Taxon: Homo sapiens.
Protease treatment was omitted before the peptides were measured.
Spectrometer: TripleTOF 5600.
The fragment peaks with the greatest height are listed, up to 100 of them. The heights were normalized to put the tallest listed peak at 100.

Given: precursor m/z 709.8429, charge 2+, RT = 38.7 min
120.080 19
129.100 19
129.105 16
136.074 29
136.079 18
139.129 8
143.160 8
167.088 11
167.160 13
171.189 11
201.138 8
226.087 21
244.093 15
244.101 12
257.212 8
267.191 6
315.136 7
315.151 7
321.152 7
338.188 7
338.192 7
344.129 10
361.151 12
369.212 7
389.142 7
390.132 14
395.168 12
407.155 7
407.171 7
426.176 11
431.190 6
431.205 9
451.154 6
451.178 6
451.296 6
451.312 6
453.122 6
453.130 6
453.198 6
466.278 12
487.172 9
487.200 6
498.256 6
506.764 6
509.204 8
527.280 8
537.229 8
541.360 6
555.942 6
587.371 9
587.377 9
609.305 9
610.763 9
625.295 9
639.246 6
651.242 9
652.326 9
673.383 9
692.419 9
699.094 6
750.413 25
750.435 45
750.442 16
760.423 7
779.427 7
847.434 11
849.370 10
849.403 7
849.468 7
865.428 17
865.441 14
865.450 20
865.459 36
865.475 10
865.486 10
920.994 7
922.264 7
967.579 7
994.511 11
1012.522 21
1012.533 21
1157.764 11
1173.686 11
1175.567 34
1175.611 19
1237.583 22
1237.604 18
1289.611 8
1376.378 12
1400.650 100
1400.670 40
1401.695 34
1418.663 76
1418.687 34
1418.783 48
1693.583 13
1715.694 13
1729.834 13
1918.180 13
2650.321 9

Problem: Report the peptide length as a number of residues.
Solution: The peptide has 11 residues.

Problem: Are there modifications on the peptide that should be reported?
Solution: Negative.

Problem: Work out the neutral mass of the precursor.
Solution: The calculation (m/z − 1.00728) × 2 returns 1417.671 Da.

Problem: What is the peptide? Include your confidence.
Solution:
1. QDYFDGNLKRY [0.99]

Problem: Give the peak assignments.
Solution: y(2) 338.188; y(3) 466.278; y(6) 750.435; y(7) 865.450; y(8) 1012.522; y(8)²⁺ 506.764; y(9) 1175.567; b(2) 244.093; b(3) 407.155; b(10) 1237.604; y(2)-NH3 321.152; y(7)-H2O 847.434; y(8)-H2O 994.511; y(8)-NH3²⁺ 498.256; b(3)-H2O 389.142; b(3)-NH3 390.132; b(5)-H2O 651.242; parent 1418.663; Imm-F 120.080; Imm-Y 136.074

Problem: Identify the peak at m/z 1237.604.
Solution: Peak m/z 1237.604 -> b(10): the first 10 residues (QDYFDGNLKR), charge 1+.

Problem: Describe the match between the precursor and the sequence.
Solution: The m/z calculates to 709.8386, so the error is +6.1 ppm.

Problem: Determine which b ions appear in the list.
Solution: b2, b3 and b10.